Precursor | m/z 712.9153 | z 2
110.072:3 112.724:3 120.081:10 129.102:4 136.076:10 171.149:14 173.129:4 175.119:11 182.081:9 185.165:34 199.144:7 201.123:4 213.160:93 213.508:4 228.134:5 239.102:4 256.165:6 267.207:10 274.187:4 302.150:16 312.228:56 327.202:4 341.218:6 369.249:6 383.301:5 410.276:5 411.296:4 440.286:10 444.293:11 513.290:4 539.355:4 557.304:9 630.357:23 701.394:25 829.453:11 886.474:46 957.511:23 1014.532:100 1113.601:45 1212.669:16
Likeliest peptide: VLVVGAGQAGEGLVR
Estimated probability: 0.99
Mods: none
Molecular formula: C62H109N19O19
Mass error: +0.9 ppm
Explained intensity: 84%
Bonds covered: 11 of 14
Measured neutral mass: 1423.816 Da
Peak annotations: internal VV-CO at 171.149 | y1+ at 175.119 | a2+ at 185.165 | internal VV at 199.144 | b2+ at 213.160 | internal VGA at 228.134 | internal VVG at 256.165 | y2+ at 274.187 | b3+ at 312.228 | internal VVGA at 327.202 | internal LVVG at 369.249 | a4+ at 383.301 | b4+ at 411.296 | y4+ at 444.293 | b6+ at 539.355 | y12++ at 557.304 | y6+ at 630.357 | y7+ at 701.394 | y8+ at 829.453 | y9+ at 886.474 | y10+ at 957.511 | y11+ at 1014.532 | y12+ at 1113.601 | y13+ at 1212.669

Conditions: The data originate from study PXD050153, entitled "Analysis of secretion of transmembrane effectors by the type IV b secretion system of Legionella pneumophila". Derived from Legionella pneumophila. The digestion used trypsin. Acquisition: HCD on Q Exactive.